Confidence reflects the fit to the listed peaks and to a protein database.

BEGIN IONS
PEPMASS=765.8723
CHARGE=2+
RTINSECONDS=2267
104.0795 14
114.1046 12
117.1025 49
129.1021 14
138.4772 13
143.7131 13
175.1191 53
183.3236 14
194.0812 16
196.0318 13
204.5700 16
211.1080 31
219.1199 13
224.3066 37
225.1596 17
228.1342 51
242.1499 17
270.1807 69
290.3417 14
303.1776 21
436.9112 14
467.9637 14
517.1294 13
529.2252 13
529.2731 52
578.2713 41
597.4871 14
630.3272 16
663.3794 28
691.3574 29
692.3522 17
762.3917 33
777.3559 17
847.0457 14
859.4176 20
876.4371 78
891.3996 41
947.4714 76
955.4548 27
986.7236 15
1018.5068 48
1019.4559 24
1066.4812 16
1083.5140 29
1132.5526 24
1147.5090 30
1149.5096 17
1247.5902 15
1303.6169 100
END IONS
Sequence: VQGGGNAANALTC[+57.0215]AAR
Reliability: 99%
Molecular formula: C60H103N23O22S | Precursor mass error: -4.5 ppm | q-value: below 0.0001 | Residues the ladder does not order: V1-Q2, T12-A15
Interpreted peaks: y1 (175.1191) | y5 (578.2713) | y6 (691.3574) | y7 (762.3917) | y8 (876.4371) | y9 (947.4714) | y10 (1018.5068) | y11 (1132.5526) | y14 (1303.6169) | b2 (228.1342) | b2-NH3 (211.1080)
Likely interfering peptide: VGLIQQNM[+15.9949]TPEQR (2+), giving b3 (270.1807) | y2 (303.1776) | y4 (529.2731) | y6 (777.3559) | y7 (891.3996) | y8 (1019.4559) | y9 (1147.5090)

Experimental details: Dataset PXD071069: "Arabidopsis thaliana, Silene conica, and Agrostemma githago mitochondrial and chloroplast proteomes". Recorded for this sample: organism: Arabidopsis thaliana; strain: Col-0; material: purified chloroplasts from rosette leaves; time: about 9 weeks after sowing; medium: potting mix, short day (10 h light); extract: PreOmics iST lysis, S-trap tryptic digest. Digestion protease: trypsin. Acquisition details: instrument Q Exactive HF, fragmentation HCD.